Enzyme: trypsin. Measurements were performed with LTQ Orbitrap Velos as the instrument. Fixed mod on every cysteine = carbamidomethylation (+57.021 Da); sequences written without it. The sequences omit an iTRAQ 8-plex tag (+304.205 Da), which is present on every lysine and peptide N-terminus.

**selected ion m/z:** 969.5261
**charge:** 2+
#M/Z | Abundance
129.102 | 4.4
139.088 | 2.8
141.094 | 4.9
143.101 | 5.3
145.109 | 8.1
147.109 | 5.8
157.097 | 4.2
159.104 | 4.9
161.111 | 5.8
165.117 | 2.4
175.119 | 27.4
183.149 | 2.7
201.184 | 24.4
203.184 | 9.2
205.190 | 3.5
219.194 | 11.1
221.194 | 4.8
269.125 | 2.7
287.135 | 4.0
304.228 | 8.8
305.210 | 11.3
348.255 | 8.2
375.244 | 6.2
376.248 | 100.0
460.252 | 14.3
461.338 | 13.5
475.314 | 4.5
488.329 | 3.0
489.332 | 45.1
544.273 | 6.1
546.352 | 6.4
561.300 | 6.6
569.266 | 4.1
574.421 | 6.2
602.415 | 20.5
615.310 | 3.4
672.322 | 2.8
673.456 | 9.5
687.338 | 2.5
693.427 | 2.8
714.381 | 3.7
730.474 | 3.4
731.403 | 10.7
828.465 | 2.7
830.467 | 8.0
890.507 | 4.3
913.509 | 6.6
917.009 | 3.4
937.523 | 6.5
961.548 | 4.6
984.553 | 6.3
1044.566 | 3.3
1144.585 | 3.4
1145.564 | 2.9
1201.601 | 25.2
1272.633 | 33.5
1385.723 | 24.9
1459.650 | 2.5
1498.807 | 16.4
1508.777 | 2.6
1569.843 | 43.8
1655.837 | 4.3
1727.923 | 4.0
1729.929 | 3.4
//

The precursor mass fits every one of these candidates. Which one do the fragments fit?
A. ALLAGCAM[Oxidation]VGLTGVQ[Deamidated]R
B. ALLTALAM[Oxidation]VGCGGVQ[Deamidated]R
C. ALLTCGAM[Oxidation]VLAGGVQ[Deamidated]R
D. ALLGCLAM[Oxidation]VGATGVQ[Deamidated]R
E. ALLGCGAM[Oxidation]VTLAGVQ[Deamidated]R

Answer: A

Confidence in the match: very strong, 99%
Fragment matches: 129.10 (int VG-CO), 157.10 (int VG), 175.12 (y(1)), 287.14 (y(2)-NH3), 305.21 (tag ion), 348.26 (a(1)), 376.25 (b(1)), 460.25 (y(4)), 461.34 (a(2)), 489.33 (b(2)), 544.27 (y(5)-NH3), 561.30 (y(5)), 574.42 (a(3)), 602.42 (b(3)), 673.46 (b(4)), 714.38 (y(7)-NH3), 730.47 (b(5)), 731.40 (y(7)), 830.47 (y(8)), 890.51 (b(6)), 913.51 (y(9)-CH4SO), 937.52 (p-CH4SO²⁺), 961.55 (b(7)), 984.55 (y(10)-CH4SO), 1201.60 (y(12)-CH4SO), 1272.63 (y(13)-CH4SO), 1385.72 (y(14)-CH4SO), 1498.81 (y(15)-CH4SO)